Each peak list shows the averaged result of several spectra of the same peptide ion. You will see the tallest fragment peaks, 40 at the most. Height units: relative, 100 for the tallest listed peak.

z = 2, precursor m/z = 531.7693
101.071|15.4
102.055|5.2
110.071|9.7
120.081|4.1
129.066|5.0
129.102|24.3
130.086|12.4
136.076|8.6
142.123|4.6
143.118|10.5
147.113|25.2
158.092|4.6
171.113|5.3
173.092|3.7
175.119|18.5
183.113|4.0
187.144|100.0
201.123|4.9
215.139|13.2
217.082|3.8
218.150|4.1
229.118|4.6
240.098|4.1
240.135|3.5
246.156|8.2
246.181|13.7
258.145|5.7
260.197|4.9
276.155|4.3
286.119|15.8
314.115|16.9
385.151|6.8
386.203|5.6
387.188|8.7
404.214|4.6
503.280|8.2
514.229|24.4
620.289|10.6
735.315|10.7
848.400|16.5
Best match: TILDSEQEK (99%)
PTMs: none; Theoretical neutral mass: 1061.5241 Da; Matched intensity: 59%; Backbone bonds with an ion: 6 of 8; Protein: ATP-dependent lipid A-core flippase (msbA, P60752); Residues whose order the peaks leave open: T1-I2, S5-E6
Assignments: 101.071 = imm Q, 102.055 = imm E, 129.102 = y1-H2O, 130.086 = y1-NH3, 147.113 = y1, 187.144 = a2, 201.123 = internal LD-CO, 215.139 = b2, 217.082 = internal SE, 229.118 = internal LD, 258.145 = y2-H2O, 276.155 = y2, 386.203 = y3-H2O, 387.188 = y3-NH3, 404.214 = y3, 620.289 = y5, 735.315 = y6, 848.400 = y7

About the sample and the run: The sample comes from Escherichia coli. Ion dissociation was performed by HCD.